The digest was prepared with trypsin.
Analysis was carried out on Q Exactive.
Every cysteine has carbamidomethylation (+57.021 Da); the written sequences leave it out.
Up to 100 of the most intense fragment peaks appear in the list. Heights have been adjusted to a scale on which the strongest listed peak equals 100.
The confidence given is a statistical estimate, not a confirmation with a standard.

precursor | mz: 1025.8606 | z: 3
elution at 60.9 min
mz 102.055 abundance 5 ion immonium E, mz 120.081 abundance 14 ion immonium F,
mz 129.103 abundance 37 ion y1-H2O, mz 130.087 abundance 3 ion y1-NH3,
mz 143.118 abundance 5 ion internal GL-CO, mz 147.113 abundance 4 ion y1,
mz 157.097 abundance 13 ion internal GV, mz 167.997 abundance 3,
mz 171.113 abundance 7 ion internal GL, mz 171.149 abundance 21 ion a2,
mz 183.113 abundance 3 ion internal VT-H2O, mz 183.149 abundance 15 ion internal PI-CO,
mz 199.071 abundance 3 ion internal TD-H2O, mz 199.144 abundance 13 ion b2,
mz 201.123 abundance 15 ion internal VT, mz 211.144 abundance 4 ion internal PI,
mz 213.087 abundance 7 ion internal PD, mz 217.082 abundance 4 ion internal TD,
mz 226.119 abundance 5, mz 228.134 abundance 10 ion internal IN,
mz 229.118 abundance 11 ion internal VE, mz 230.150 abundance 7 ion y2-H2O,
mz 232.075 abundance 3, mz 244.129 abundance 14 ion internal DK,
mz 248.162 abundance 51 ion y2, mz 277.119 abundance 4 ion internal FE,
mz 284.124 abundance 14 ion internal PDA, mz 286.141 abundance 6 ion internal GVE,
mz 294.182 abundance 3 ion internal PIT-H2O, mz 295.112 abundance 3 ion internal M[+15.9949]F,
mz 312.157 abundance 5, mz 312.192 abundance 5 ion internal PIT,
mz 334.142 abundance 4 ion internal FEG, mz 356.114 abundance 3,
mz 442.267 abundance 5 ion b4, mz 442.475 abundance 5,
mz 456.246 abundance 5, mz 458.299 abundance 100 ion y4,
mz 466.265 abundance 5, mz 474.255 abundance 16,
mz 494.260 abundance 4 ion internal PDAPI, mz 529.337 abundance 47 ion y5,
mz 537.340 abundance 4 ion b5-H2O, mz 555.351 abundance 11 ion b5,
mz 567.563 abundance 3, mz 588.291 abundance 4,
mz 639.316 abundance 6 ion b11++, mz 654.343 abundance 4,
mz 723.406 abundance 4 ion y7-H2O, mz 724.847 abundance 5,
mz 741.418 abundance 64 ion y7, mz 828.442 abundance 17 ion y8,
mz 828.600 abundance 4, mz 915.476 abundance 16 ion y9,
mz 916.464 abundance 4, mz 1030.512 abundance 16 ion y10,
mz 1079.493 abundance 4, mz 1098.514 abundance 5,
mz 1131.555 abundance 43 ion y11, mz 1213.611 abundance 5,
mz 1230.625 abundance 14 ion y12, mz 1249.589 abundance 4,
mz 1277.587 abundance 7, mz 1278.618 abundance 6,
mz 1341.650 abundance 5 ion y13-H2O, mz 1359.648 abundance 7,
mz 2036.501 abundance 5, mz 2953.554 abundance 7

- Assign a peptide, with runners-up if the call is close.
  {"VVDKINQM[+15.9949]FEGLGLGVEVTDSSPDAPITK": "firm, 99%"}

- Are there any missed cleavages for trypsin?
  1 in total, after K4.

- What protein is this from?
  VpsA (A0A191VM26, Treponema phagedenis), residues 75 to 103.